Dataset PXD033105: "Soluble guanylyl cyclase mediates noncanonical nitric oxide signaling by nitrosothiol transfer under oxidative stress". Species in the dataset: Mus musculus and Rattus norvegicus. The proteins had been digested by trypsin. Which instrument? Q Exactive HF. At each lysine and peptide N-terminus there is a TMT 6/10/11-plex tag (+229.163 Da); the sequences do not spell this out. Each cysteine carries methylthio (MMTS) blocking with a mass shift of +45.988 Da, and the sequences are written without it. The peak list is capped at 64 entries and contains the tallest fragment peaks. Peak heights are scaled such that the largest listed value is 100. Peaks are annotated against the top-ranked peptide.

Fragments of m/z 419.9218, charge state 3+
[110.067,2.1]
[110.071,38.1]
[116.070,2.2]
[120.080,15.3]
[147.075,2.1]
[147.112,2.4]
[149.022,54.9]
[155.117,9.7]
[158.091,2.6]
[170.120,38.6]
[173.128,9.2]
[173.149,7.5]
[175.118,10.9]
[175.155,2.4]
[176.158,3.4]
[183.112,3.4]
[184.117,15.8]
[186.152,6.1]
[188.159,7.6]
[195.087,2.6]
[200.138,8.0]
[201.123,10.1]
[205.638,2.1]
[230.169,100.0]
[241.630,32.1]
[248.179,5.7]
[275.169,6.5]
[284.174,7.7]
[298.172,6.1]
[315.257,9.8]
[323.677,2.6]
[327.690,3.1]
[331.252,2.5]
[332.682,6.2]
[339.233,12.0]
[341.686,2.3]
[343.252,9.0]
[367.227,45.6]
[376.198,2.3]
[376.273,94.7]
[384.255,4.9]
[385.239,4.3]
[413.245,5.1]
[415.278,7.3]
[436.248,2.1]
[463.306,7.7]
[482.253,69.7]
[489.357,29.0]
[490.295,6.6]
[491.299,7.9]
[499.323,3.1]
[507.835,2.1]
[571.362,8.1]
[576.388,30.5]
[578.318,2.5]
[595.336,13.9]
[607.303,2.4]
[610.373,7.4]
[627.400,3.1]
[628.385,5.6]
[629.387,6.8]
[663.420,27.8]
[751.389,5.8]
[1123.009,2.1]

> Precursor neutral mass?
Using (m/z − 1.00728) × 3, the mass is 1256.744 Da.

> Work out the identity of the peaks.
whole tag at 230.169, y1 at 376.273, b2 at 482.253, b1 at 367.227, imm H at 110.071, b2++ at 241.630, y3 at 576.388, y2 at 489.357, y4 at 663.420, b1++ at 184.117, b3 at 595.336, a1 at 339.233, IS internal at 201.123, IS-CO internal at 173.128, b4-H2O++ at 332.682, b3++ at 298.172, b5-H2O at 751.389, IS-H2O internal at 183.112, b4++ at 341.686, b5-H2O++ at 376.198

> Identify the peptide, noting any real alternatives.
HDISSIK
How sure: confident

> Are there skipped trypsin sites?
Zero.

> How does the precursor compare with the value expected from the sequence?
Against the calculated m/z of 419.9238, the error is -4.7 ppm.